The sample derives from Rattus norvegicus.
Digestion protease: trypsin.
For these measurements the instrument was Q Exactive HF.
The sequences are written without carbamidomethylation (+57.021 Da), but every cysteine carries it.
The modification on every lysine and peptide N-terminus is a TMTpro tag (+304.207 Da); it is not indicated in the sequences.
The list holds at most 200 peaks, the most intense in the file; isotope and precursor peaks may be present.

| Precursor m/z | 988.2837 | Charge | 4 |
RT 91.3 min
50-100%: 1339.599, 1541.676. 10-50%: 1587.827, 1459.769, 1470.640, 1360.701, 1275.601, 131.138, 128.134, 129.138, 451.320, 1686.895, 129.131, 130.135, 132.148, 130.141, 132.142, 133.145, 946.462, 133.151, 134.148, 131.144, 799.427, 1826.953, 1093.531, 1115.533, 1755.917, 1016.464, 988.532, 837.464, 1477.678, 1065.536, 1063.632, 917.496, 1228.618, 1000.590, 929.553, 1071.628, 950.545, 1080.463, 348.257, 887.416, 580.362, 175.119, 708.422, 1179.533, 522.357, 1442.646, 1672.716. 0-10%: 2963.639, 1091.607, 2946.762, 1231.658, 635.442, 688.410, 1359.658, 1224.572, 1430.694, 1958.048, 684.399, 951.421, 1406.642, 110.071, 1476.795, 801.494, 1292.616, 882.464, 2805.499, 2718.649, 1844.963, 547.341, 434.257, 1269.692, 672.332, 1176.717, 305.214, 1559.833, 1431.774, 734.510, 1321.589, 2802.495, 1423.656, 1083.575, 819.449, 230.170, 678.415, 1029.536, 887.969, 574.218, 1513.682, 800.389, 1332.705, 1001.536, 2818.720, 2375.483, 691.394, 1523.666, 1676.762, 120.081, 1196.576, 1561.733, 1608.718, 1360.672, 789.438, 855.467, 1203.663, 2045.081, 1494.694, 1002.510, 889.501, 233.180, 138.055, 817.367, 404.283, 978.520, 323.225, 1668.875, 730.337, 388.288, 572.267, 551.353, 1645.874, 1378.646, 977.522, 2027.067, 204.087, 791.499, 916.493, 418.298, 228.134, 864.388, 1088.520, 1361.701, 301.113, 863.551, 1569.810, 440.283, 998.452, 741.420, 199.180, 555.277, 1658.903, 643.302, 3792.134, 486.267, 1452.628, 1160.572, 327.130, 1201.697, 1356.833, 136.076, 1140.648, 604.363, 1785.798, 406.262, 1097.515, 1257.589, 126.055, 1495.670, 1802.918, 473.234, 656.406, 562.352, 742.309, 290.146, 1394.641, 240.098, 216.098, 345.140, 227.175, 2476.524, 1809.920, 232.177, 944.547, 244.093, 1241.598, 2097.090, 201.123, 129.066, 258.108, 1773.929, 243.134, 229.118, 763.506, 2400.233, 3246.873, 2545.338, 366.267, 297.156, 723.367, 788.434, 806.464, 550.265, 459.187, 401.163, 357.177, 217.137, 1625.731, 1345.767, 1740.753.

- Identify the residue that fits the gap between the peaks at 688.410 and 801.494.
  Subtraction gives 113.084, which matches the residue mass of leucine or isoleucine (L/I) (113.084).

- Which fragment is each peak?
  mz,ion
110.071,immonium H
120.081,immonium F
128.134,reporter ion
129.131,reporter ion
129.138,reporter ion
130.135,reporter ion
130.141,reporter ion
131.138,reporter ion
131.144,reporter ion
132.142,reporter ion
132.148,reporter ion
133.145,reporter ion
133.151,reporter ion
134.148,reporter ion
216.098,SAG internal
305.214,tag ion
327.130,TEN-H2O internal
345.140,TEN internal
357.177,EVQ internal
404.283,b1
451.320,y1
551.353,b2
562.352,y2-H2O
580.362,y2
688.410,b3
691.394,y3-NH3
708.422,y3
801.494,b4
819.449,y4-H2O
837.464,y4
929.553,b5
950.545,y5
1000.590,b6
1063.632,y6
1071.628,b7
1176.717,y7
1203.663,a8
1231.658,b8
1332.705,a9
1360.701,b9
1361.701,b9 iso1
1431.774,a10
1459.769,b10
1559.833,a11
1569.810,b11-H2O
1587.827,b11
1658.903,a12
1668.875,b12-H2O
1686.895,b12
1755.917,b13-H2O
1773.929,b13
1826.953,b14-H2O
1844.963,b14
1958.048,b15
2027.067,b16-H2O
2045.081,b16
2400.233,b21-H2O

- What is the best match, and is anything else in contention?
  VFHLQAACEVQVSALSSAGGTENLILLEQEK
Confidence: confident